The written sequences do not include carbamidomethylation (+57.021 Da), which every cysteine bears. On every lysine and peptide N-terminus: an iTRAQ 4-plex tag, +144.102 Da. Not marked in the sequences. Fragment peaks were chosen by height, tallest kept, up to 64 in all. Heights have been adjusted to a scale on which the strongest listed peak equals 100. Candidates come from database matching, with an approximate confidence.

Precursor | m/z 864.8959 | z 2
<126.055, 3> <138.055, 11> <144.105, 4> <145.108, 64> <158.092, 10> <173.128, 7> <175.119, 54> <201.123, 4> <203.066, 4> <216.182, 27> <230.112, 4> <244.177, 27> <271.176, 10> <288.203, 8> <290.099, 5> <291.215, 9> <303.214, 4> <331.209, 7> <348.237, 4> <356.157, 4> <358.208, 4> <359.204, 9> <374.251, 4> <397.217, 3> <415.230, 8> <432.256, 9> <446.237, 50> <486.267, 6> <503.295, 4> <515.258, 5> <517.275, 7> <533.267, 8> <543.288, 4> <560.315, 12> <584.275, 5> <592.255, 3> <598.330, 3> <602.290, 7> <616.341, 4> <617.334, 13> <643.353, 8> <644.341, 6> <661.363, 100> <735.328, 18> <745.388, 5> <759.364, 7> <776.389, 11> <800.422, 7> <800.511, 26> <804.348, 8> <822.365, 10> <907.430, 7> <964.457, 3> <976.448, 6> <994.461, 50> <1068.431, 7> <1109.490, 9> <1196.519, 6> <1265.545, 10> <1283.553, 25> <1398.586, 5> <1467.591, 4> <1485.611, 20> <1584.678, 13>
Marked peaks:
y1 +R	175.12
y2 +I	288.20
y4 +GS	432.26
y5 +A	503.30
y6 +G	560.32
y7 +T	661.36
y8 +D	776.39
y9 +M	907.43
y10 +S	994.46
y11 +D	1109.49
y12 +S	1196.52
y13 +S	1283.55
y14 +D	1398.59
y15 +S	1485.61
b1 +V	244.18
b2 +S	331.21
b3 +D	446.24
b4 +S	533.27
b6 +SD	735.33
b7 +S	822.37
b9 +MD	1068.43
y1-NH3	158.09
y2-NH3	271.18
y3-NH3	358.21
y4-NH3	415.23
y5-NH3	486.27
y6-NH3	543.29
y7-H2O	643.35
y7-NH3	644.34
y8-NH3	759.36
y10-H2O	976.45
y13-H2O	1265.55
y15-H2O	1467.59
b4-H2O	515.26
b5-H2O	602.29
b7-H2O	804.35
a1	216.18
a2	303.21
internal SI-CO	173.13
internal SI	201.12
internal SD	203.07
internal TGA	230.11
internal SDS	290.10
intact tag	145.11
Peptide: VSDSSDSMDTGAGSIR (99%)
PTMs: only the fixed ones
Intensity explained: 82%
Cleavages seen: 14 of 15
From protein: ATPase inhibitor, mitochondrial (Atp5if1, O35143)
Taxon: Mus musculus
Specificity: one end was not made by the enzyme
Order taken from the database: G13-S14

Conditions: The specimen is from Mus musculus. Conditions of this sample: material: sperm; itraq mix: Cmtm4 knockout and wild type. Cleaved with trypsin. Mass spectrometer: Q Exactive.